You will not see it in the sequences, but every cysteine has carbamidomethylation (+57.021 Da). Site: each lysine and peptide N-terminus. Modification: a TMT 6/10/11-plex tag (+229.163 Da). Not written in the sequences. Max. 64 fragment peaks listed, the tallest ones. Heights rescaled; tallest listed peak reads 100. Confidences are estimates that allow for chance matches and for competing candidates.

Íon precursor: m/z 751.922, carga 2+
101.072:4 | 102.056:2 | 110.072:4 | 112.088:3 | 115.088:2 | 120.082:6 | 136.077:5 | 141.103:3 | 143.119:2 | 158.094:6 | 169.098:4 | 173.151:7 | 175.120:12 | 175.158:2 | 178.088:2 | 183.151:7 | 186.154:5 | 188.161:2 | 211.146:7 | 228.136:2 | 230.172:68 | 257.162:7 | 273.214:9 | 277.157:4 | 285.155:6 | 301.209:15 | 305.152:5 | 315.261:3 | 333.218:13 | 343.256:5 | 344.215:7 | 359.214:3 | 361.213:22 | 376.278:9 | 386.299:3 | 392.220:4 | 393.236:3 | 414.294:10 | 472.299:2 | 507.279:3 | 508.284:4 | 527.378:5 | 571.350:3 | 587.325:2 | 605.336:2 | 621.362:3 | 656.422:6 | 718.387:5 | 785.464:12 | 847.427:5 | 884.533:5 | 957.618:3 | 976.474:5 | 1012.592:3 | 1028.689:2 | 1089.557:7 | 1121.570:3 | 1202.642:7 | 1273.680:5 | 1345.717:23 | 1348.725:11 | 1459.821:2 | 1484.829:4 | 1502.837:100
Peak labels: {"175.120": "y1 +R", "718.387": "y7", "847.427": "y8 +E", "976.474": "y9 +E", "1089.557": "y10 +L", "1202.642": "y11 +L", "301.209": "b1 +A", "414.294": "b2 +L", "527.378": "b3 +L", "656.422": "b4 +E", "785.464": "b5 +E", "884.533": "b6 +V", "1012.592": "b7 +Q", "158.094": "y1-NH3", "273.214": "a1", "386.299": "a2", "1502.837": "precursor", "101.072": "immonium Q", "102.056": "immonium E", "112.088": "immonium R-NH3", "230.172": "intact tag"}
Leading candidate: ALLEEVQSTGAR, 99%
Mods: only the fixed ones
Share of listed intensity explained: 57%
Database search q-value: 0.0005
Protein: Protein deglycase HchA (hchA, Q0K1I7)
Residues: 282-293
Organism: Cupriavidus necator

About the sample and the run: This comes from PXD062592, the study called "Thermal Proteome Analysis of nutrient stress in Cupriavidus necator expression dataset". Organism of origin: Cupriavidus necator H16. Recorded for this sample: strain: H16; material: cells. The proteins underwent trypsin digestion. The mass spectrometer was Q Exactive. Where isotope peaks gave a fragment's charge, it was converted to its singly charged m/z.